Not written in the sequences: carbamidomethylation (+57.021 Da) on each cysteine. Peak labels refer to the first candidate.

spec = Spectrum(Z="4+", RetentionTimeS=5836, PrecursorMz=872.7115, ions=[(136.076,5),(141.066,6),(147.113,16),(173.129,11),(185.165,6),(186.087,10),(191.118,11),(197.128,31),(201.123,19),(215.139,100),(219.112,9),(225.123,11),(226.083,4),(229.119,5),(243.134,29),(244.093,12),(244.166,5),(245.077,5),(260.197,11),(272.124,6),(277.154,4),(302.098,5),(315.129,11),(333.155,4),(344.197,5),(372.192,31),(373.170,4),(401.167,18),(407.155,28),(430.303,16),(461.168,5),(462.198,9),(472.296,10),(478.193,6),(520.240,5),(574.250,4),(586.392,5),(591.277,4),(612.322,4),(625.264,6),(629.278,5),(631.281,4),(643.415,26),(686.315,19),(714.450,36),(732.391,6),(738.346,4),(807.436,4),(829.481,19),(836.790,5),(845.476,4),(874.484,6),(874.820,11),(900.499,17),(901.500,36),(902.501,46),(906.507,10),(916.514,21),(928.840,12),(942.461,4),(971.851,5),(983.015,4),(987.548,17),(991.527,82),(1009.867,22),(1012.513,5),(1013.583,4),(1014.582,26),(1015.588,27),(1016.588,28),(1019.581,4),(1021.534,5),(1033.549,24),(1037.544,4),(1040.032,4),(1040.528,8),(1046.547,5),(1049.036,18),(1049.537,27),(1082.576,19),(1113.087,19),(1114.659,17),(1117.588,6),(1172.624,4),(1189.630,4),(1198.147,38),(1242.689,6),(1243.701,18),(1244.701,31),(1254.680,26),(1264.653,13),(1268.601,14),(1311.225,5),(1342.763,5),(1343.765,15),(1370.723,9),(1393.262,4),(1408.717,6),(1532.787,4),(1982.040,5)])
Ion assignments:
147.11,y1 +K
260.20,y2 +L
430.30,y4 +GL
586.39,y6 +GV
643.42,y7 +G
714.45,y8 +A
829.48,y9 +D
916.51,y10 +S
987.55,y11 +A
1172.62,y13 +GQ
1370.72,y15 +PT
1982.04,y20
991.53,y20^2
1049.04,y21^2 +D
1113.09,y22^2 +K
1198.15,y24^2 +GL
1254.68,y25^2 +L
836.79,y25^3
1311.23,y26^2 +I
874.48,y26^3
928.84,y27^3 +Y
971.85,y28^3 +E
1009.87,y29^3 +N
1033.55,y30^3 +A
1082.58,y31^3 +F
243.13,b2 +EL
983.02,y20-17^2
1040.03,y21-18^2
1040.53,y21-17^2
1189.63,y24-17^2
225.12,b2-18
372.19,b3-18
686.32,b6-18
215.14,a2
186.09,internal AN
191.12,internal FA-28
219.11,internal FA
226.08,internal NE-18
244.09,internal NE
277.15,internal YI
315.13,internal ANE
333.16,internal FAN
407.16,internal NEY
462.20,internal FANE
478.19,internal ANEY
520.24,internal NEYI
612.32,internal PNRPF
136.08,imm Y
874.82,y26^3+i
1049.54,y21^2+i
Peptide call: ELFANEYILGLKDPNRPFPTGQASDAGGVGLLK 0.99
Mods: none
Molecular formula: C158H247N41O48
Calculated monoisotopic mass: 3486.8147 Da
Mass error: +0.6 ppm
Source protein: Coatomer subunit delta (KK1_008329, A0A151TPY4)
Location: 361-393
Species: Cajanus cajan
Residues the ladder does not order: E1-L2, G10-L11, P14-F18, P19-T20, G21-Q22, G28-V29, G30-L31

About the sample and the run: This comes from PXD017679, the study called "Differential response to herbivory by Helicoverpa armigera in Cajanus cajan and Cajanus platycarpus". Sample species: Cajanus cajan. Conditions of this sample: material: leaf. Protease for the digest: trypsin. Mass spectrometer: Q Exactive HF.